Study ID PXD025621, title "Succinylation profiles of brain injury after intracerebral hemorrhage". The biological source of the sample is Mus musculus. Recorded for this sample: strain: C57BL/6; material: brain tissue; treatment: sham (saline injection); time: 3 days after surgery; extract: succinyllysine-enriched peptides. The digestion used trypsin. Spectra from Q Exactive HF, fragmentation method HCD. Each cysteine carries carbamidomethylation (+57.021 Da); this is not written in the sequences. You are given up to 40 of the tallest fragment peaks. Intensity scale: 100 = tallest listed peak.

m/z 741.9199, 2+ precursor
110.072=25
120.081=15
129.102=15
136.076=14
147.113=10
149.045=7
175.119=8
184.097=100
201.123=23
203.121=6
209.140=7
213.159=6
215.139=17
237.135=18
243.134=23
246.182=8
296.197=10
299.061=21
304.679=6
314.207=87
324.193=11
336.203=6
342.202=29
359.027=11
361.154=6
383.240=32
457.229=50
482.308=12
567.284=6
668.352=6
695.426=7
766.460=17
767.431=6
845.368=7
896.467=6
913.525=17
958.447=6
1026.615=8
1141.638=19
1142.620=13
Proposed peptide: K(succ)LDLFANVVHVK (prob. 0.99)
Modified residues: succinylation on K1 | Elemental formula: C69H111N17O19 | Calculated monoisotopic mass: 1481.8242 Da | Mass error: +0.7 ppm | Matched intensity: 59% | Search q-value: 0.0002 | Observed mass: 1481.825 Da | Stretches of unproven order: K1-L2, N7-V8
Peak assignments:
110.072=25 [imm(H)]
120.081=15 [imm(F)]
129.102=15 [y1-H2O]
136.076=14 [none]
147.113=10 [y1]
149.045=7 [none]
175.119=8 [none]
184.097=100 [none]
201.123=23 [a1]
203.121=6 [none]
209.140=7 [internal VH-CO]
213.159=6 [none]
215.139=17 [none]
237.135=18 [internal VH]
243.134=23 [none]
246.182=8 [y2]
296.197=10 [none]
299.061=21 [none]
304.679=6 [none]
314.207=87 [a2]
324.193=11 [b2-H2O]
336.203=6 [internal VVH]
342.202=29 [b2]
359.027=11 [none]
361.154=6 [none]
383.240=32 [y3]
457.229=50 [b3]
482.308=12 [y4]
567.284=6 [none]
668.352=6 [none]
695.426=7 [y6]
766.460=17 [y7]
767.431=6 [none]
845.368=7 [none]
896.467=6 [none]
913.525=17 [y8]
958.447=6 [none]
1026.615=8 [y9]
1141.638=19 [y10]
1142.620=13 [none]